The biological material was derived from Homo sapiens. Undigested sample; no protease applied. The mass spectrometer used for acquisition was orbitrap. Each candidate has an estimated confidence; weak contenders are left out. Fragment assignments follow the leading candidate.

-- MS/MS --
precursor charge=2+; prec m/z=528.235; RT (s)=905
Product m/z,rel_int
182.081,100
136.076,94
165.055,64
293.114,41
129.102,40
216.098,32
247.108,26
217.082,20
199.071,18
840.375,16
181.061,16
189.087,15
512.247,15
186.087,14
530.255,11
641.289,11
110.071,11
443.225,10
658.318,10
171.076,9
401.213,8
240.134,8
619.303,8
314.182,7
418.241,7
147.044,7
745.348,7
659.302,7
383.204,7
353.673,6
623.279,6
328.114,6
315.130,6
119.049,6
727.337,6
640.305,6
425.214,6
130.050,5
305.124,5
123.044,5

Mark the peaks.
182.081 y1 +Y, 840.375 y7, 216.098 b2 +SQ, 401.213 b4 +KG, 658.318 b6 +QE, 745.348 b7 +S, 293.114 y2-H2O, 199.071 b2-NH3, 383.204 b4-H2O, 512.247 b5-NH3, 640.305 b6-H2O, 641.289 b6-NH3, 727.337 b7-H2O, 186.087 internal GQ, 189.087 internal ES-CO, 217.082 internal ES, 314.182 internal QKG, 315.130 internal GQE, 443.225 internal KGQE, 136.076 immonium Y

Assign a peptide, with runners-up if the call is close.
SQKGQESEY
Estimated confidence: 0.99

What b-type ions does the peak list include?
b2, b4, b6 and b7.